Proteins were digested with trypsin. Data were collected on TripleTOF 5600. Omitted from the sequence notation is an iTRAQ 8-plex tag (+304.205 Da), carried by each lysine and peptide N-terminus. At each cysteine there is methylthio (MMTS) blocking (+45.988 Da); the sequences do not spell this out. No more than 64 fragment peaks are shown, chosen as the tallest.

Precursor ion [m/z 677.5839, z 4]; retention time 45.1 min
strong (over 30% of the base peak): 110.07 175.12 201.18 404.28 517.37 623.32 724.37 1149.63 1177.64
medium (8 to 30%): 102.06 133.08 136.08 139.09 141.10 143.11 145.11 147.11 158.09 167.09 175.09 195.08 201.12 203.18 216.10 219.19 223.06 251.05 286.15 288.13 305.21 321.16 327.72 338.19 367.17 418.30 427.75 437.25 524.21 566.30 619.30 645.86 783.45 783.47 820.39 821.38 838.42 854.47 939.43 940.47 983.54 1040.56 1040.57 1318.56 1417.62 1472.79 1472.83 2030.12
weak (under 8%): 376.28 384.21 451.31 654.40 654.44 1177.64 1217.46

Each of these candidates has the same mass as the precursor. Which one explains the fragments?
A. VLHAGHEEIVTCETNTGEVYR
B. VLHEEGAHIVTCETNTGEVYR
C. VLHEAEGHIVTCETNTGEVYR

Pick C, VLHEAEGHIVTCETNTGEVYR. Matching the b and y ions to the spectrum gives 14 for A, 16 for B and 18 for C.

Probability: 99%
Assigned peaks: immonium E 102.06 | immonium H 110.07 | immonium Y 136.08 | y1-NH3 158.09 | y1 175.12 | int(TN) 216.10 | int(TC-CO) 223.06 | int(TC) 251.05 | y2-NH3 321.16 | b3++ 327.72 | y2 338.19 | a1 376.28 | b1 404.28 | b5++ 427.75 | y3 437.25 | b2 517.37 | y4 566.30 | y5 623.32 | b9++ 645.86 | y6 724.37 | b4 783.47 | y7-H2O 820.39 | y7-NH3 821.38 | y7 838.42 | b6 983.54 | b7 1040.57 | b8 1177.64 | y11 1318.56 | y12 1417.62 | b11-H2O 1472.83